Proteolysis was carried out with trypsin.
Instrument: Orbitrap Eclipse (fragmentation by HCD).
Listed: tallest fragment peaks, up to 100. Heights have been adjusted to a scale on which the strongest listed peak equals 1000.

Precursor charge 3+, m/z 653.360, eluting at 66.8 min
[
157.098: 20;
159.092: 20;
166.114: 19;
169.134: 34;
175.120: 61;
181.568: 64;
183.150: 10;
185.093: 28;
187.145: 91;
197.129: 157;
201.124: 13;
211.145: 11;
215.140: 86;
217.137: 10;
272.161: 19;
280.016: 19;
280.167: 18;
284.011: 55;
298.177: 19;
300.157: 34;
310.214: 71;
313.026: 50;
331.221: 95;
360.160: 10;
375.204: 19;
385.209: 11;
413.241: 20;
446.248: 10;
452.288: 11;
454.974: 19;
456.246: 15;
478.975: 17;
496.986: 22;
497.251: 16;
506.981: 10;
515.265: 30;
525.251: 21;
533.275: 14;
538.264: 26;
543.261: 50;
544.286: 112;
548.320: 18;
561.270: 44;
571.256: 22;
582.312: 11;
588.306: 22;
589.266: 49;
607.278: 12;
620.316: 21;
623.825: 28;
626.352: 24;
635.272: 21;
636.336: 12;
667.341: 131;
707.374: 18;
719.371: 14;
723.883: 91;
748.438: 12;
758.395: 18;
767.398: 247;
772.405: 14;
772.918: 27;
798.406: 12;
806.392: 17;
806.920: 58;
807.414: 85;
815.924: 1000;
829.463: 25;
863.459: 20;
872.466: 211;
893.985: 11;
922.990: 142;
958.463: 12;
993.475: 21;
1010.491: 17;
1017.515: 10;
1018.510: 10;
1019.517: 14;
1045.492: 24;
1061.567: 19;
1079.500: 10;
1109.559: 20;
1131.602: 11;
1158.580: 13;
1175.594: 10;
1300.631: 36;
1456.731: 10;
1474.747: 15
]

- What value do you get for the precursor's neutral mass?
  In daltons, 1957.058, from (m/z − 1.00728) × 3.

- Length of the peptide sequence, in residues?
  17 residues long.

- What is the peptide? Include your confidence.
  ITLPSLSALSTK(+42.01)EEDRR, probability 99%

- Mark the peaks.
  - 815.924: y14++
- 767.398: y13++
- 872.466: y15++
- 197.129: b2-H2O
- 922.990: y16++
- 667.341: y11++
- 544.286: y14+++
- 331.221: y2
- 187.145: a2
- 723.883: y12++
- 215.140: b2
- 807.414: y14-NH3++
- 310.214: b3-H2O
- 175.120: y1
- 806.920: y14-H2O++
- 300.157: internal-K(+42.01)E
- 623.825: y10++
- 185.093: internal-PS
- 1045.492: y8-NH3
- 588.306: y9++
- 863.459: y15-H2O++
- 157.098: internal-PS-CO
- 166.114: y2++
- 272.161: internal-TK(+42.01)
- 298.177: internal-LPS
- 280.167: internal-LPS-H2O
- 758.395: y13-H2O++
- 456.246: internal-PSLSA
- 1158.580: y9-NH3
- 201.124: internal-SL
- 958.463: y7-NH3
- 385.209: internal-PSLS
- 211.145: internal-LP
- 1175.594: y9
- 183.150: internal-LP-CO
- 446.248: y3